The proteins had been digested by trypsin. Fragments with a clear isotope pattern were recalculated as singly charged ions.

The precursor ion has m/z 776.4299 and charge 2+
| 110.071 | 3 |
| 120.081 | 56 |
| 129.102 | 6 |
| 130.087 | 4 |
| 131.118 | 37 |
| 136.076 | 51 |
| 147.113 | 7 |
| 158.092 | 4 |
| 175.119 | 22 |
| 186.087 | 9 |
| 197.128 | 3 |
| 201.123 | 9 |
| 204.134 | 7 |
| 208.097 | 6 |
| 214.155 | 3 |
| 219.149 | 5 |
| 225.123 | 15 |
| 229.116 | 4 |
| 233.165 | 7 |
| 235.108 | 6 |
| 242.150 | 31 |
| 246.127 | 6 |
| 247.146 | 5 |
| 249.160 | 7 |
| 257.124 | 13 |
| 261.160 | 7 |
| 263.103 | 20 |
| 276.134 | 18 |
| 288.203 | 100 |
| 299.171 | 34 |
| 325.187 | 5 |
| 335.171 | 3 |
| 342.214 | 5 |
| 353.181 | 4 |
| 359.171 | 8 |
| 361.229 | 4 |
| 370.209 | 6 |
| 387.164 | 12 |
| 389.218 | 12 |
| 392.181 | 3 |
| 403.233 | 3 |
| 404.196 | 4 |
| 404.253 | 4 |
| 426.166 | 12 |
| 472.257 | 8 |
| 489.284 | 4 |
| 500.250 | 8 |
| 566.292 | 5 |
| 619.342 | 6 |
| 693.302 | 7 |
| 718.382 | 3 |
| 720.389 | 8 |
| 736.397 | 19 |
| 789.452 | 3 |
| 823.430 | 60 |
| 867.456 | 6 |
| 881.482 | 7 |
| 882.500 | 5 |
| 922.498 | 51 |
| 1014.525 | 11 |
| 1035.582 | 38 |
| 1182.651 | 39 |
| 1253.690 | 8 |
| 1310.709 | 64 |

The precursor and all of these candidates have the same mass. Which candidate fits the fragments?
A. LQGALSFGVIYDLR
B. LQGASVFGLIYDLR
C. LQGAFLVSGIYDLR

(C)

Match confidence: 99%
Interpreted peaks: 175.119 = y1, 288.203 = y2, 403.233 = y3, 566.292 = y4, 736.397 = y6, 823.430 = y7, 922.498 = y8, 1035.582 = y9, 1182.651 = y10, 1253.690 = y11, 1310.709 = y12, 242.150 = b2, 299.171 = b3, 370.209 = b4, 158.092 = y1-NH3, 718.382 = y6-H2O, 225.123 = b2-NH3, 353.181 = b4-NH3, 500.250 = b5-NH3, 214.155 = a2, 342.214 = a4, 186.087 = internal QG, 201.123 = internal DL-CO, 229.116 = internal DL, 233.165 = internal FL-CO, 257.124 = internal QGA, 261.160 = internal FL, 276.134 = internal GAF, 389.218 = internal GAFL, 392.181 = internal IYD, 404.196 = internal QGAF, 120.081 = imm. F, 136.076 = imm. Y